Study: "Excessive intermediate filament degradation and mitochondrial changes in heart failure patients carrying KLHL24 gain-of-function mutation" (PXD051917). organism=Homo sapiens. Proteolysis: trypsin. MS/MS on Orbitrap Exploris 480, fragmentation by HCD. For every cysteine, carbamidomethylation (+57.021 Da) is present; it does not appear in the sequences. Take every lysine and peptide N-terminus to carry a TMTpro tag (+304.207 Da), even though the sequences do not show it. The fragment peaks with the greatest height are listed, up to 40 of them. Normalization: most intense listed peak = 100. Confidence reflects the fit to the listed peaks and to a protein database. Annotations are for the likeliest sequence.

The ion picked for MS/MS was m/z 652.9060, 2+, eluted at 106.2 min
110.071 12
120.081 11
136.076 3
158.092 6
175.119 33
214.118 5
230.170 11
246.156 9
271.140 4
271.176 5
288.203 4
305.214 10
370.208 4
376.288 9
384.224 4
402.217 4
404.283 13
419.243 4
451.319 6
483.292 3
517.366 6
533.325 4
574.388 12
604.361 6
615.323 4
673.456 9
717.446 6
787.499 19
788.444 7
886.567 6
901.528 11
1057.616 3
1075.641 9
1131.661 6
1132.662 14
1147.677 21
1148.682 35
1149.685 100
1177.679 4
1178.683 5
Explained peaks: 175.119 y1 +R; 288.203 y2 +L; 419.243 y3 +M; 788.444 y7; 901.528 y8 +L; 404.283 b1 +V; 517.366 b2 +L; 574.388 b3 +G; 673.456 b4 +V; 787.499 b5 +N; 886.567 b6 +V; 158.092 y1-NH3; 271.176 y2-NH3; 402.217 y3-NH3; 615.323 y5-NH3; 376.288 a1; 271.140 internal-GVN; 370.208 internal-GVNV; 384.224 internal-LGVN; 305.214 intact tag
Best match: VLGVNVMLR, 99%
Precursor error: +0.3 ppm
Taxon: Homo sapiens
Neutral mass: 1303.797 Da
Order not fixed by the main ion series: none